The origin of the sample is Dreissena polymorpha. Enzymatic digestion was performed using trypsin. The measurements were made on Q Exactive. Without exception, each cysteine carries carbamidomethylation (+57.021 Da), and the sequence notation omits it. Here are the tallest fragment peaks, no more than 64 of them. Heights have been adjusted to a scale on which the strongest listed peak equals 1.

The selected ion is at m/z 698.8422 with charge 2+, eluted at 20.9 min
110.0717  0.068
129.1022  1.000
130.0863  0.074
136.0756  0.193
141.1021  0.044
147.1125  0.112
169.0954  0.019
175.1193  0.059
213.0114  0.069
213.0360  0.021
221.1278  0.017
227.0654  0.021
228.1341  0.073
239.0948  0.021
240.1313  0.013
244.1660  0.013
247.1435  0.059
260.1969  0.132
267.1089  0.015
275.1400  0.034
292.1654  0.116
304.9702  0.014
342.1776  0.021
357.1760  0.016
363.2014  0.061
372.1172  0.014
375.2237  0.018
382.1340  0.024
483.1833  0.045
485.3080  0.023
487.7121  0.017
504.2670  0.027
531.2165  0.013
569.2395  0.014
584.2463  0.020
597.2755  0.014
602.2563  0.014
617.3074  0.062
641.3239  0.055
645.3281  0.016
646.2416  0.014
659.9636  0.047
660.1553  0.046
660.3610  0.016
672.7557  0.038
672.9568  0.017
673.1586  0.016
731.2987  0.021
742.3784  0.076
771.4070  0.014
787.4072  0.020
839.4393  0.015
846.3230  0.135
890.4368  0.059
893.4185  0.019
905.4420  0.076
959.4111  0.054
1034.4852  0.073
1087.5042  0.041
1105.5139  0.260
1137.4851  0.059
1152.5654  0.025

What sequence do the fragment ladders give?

The precursor's neutral mass is 1395.670 Da, given m/z 698.8422 and charge 2+.

y series read C-terminus first; origin at water plus a proton (19.018):
y1 147.1125: +128.0947 = K
y2 260.1969: +113.0844 = L/I
y3 375.2237: +115.0268 = D
y4 504.2670: +129.0433 = E
y5 641.3239: +137.0569 = H
y6 742.3784: +101.0545 = T
y7 905.4420: +163.0636 = Y
y8 1034.4852: +129.0432 = E
y9 1105.5139: +71.0287 = A
Difference between MH+ and the last y ion: 291.16 = a gap, perhaps K + Y

From the N-terminus, the b series, with one proton (1.007) as its origin:
b2 292.1654: +291.1581 = a gap, perhaps K + Y
b3 363.2014: +71.0360 = A
b(n) 893.4185: +530.2171 = a stretch of undetermined residues
b(n) 1137.4851: +244.0666 = a gap, perhaps D + E
Remainder from the last b ion to MH+ minus water: 241.18 = a gap, perhaps K + L/I

From these steps alone: <291.1581>AEYTHEDLK. L is written for L/I.

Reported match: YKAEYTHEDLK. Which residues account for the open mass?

Gap 291.1581 -> YK (291.158)
The peptide's calculated mass is 1395.667 Da.

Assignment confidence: confident, 99%
Matched peaks:
imm. H	110.0717
y1-H2O	129.1022
y1-NH3	130.0863
imm. Y	136.0756
y1	147.1125
y2	260.1969
int HE	267.1089
b2-NH3	275.1400
b2	292.1654
b3	363.2014
y3	375.2237
int HED	382.1340
int THED	483.1833
y4	504.2670
int EYTH	531.2165
b9++	569.2395
y10++	617.3074
y5	641.3239
y6	742.3784
b7	893.4185
y7	905.4420
y8	1034.4852
y9-H2O	1087.5042
y9	1105.5139
b9	1137.4851